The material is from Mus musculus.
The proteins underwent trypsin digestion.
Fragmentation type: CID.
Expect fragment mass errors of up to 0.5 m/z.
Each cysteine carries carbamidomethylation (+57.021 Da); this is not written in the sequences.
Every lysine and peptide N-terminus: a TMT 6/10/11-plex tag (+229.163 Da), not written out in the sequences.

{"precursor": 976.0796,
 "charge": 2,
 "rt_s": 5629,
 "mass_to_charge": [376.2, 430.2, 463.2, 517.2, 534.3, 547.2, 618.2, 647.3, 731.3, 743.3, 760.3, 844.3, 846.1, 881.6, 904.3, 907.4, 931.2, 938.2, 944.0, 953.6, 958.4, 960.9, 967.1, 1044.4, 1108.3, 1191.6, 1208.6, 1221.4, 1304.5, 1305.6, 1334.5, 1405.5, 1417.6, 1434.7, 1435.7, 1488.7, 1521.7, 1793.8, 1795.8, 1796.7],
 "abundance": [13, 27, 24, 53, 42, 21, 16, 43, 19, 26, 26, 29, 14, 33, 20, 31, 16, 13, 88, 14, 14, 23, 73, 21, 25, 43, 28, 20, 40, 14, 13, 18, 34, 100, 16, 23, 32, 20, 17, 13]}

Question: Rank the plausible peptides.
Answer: {"SLSPETSLFIIASK": "99%"}

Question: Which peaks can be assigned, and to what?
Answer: 376.2 (y1) | 463.2 (y2) | 534.3 (y3) | 647.3 (y4) | 760.3 (y5) | 907.4 (y6) | 1208.6 (y9) | 1434.7 (y11) | 1521.7 (y12) | 430.2 (b2) | 517.2 (b3) | 743.3 (b5) | 844.3 (b6) | 931.2 (b7) | 1044.4 (b8) | 1191.6 (b9) | 1304.5 (b10) | 1417.6 (b11) | 1488.7 (b12) | 967.1 (precursor-H2O++) | 1305.6 (b10 iso1) | 1435.7 (y11 iso1)

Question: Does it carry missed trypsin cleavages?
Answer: No missed sites.